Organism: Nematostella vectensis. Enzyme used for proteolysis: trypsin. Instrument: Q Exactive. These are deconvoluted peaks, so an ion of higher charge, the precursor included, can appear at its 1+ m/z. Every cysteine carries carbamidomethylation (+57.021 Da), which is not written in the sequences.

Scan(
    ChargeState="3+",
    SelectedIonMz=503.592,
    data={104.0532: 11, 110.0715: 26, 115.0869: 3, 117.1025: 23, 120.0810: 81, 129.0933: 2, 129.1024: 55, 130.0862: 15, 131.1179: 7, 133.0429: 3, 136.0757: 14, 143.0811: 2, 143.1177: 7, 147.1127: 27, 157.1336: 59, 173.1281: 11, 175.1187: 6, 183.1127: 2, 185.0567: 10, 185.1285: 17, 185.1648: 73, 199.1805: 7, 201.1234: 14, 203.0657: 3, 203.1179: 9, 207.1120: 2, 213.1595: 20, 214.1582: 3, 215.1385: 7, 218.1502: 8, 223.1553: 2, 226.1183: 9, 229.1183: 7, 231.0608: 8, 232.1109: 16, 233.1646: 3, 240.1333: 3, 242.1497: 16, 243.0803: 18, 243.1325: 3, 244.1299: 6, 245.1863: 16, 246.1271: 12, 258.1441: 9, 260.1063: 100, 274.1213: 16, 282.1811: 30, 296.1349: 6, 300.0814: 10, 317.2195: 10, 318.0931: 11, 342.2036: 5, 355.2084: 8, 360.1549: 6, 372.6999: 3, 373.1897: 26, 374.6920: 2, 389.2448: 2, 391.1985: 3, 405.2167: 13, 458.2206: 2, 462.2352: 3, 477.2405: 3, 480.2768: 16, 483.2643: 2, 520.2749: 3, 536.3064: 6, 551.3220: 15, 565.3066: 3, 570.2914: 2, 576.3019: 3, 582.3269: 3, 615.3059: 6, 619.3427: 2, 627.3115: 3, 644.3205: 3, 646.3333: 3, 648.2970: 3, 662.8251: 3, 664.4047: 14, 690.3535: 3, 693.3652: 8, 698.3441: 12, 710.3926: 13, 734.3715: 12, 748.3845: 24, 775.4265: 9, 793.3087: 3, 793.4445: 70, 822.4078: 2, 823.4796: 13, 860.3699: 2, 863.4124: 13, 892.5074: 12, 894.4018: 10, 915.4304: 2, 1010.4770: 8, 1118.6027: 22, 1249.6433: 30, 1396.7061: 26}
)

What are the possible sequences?
LAADKFDPDFIEK 99%

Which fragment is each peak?
immonium F	120.0810
a2	157.1336
y1-H2O	129.1024
y1	147.1127
y6	748.3845
b2	185.1285
y1-NH3	130.0862
y7	863.4124
y12 2+	698.3441
y2-H2O	258.1441
y8	1010.4770
y4	536.3064
internal FDP	360.1549
y11 2+	662.8251
internal ADKF	462.2352
y10 2+	627.3115
internal DKF	391.1985
y6 2+	374.6920
y3	389.2448

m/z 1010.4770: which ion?
Ion y8 is the peak at m/z 1010.4770: the last 8 residues (FDPDFIEK), charge 1+.

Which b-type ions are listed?
b2.

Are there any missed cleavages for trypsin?
1, C-terminal to K5.